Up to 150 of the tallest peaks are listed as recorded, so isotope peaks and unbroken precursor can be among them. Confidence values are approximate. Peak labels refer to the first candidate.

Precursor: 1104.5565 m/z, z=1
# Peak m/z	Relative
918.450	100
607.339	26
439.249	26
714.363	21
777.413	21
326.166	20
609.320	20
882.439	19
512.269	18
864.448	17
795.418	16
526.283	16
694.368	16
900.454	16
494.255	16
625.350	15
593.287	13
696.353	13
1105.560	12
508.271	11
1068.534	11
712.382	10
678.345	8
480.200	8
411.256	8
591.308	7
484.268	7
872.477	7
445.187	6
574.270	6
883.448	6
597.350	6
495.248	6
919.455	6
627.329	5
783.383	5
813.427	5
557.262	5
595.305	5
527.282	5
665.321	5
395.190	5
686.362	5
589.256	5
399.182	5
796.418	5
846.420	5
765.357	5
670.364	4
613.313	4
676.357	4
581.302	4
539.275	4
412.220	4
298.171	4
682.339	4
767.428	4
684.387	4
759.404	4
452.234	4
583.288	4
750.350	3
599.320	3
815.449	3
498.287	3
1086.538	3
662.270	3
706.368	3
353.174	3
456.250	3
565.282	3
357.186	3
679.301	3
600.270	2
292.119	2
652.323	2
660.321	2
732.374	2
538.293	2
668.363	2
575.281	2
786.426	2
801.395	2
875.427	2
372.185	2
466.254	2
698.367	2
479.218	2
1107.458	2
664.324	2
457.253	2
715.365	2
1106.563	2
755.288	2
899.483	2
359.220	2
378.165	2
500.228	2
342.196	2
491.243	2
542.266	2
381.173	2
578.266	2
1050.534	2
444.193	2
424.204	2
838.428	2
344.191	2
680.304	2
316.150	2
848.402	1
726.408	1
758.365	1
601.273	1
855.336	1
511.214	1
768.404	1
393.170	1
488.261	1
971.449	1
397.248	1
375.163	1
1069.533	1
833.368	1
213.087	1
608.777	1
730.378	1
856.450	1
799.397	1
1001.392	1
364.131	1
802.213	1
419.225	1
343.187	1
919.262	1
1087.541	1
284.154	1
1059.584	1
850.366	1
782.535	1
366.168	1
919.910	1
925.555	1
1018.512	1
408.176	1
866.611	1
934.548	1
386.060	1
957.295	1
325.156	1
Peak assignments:
y3	393.170
y4	480.200
y5	593.287
y6	706.368
y8	918.450
b3	284.154
b4	399.182
b5	512.269
b6	625.350
b7	712.382
b8	813.427
b9	900.454
y3-H2O	375.163
y5-H2O	575.281
b5-H2O	494.255
b6-H2O	607.339
b7-H2O	694.368
b8-H2O	795.418
b9-H2O	882.439
a5	484.268
a6	597.350
a7	684.387
prec-H2O	1086.538
internal-PD	213.087
internal-PDI	326.166
internal-DIL	342.196
internal-PDIL	439.249
internal-PDILS	526.283
internal-PDILST	627.329
internal-PDILS M+1	527.282
b8-H2O M+1	796.418
b9-H2O M+1	883.448
y8 M+1	919.455
prec-H2O M+1	1087.541
Possible peptides: {"SVPDILSTSW": "near certain, 99%"}
PTMs: none; Elemental formula: C50H77N11O17; Calculated monoisotopic mass: 1103.5499 Da; Error: -0.6 ppm; Explained intensity: 50%; From protein: Mucin-16 (MUC16, Q8WXI7); Species: Homo sapiens

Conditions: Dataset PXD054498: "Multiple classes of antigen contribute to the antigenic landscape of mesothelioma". The sample material stems from Homo sapiens. Sample details: material: pleural effusion cells; clinical group: epithelioid malignant pleural mesothelioma; extract: HLA class I peptides (W6/32 immunoprecipitation). The peptides under study were measured in the absence of a protease digestion step. The instrument used was Bruker Daltonics timsTOF series.